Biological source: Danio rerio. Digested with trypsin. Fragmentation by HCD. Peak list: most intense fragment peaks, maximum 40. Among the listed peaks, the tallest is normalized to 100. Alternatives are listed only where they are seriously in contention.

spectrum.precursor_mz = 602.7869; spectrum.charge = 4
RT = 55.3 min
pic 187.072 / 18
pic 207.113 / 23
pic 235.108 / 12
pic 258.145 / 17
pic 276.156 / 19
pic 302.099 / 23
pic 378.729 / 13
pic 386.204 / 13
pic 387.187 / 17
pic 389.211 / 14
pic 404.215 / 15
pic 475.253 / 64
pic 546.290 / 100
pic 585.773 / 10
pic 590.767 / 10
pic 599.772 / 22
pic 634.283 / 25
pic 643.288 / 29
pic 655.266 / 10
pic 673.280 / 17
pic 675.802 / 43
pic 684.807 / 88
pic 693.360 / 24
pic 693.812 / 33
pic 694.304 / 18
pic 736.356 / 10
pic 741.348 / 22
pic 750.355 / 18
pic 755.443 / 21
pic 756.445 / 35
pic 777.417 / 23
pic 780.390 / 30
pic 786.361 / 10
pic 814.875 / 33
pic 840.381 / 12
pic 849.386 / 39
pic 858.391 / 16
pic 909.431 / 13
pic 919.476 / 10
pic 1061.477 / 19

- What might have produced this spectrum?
  EEREELSSTHSTIESFAAQEK
Certainty: almost certain, 99%
Other possibilities: none

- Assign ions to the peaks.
  207.11 (internal SF-CO), 235.11 (internal SF), 258.15 (y2-H2O), 276.16 (y2), 386.20 (y3-H2O), 387.19 (y3-NH3), 404.22 (y3), 475.25 (y4), 546.29 (y5), 590.77 (b10-H2O²⁺), 599.77 (b10²⁺), 634.28 (b11-H2O²⁺), 643.29 (b11²⁺), 655.27 (b5-H2O), 673.28 (b5), 684.81 (b12-H2O²⁺), 693.36 (y6), 693.81 (b12²⁺), 741.35 (b13-H2O²⁺), 750.36 (b13²⁺), 780.39 (y7), 786.36 (b6), 814.88 (b14²⁺), 849.39 (b15-H2O²⁺), 858.39 (b15²⁺), 909.43 (y8), 1061.48 (b9)

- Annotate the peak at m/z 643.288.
  Ion: b11²⁺. m/z: 643.288. Corresponds to the first 11 residues (EEREELSSTHS), charge 2+.

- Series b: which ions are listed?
  b5, b6, b9, b10, b11, b12, b13, b14 and b15.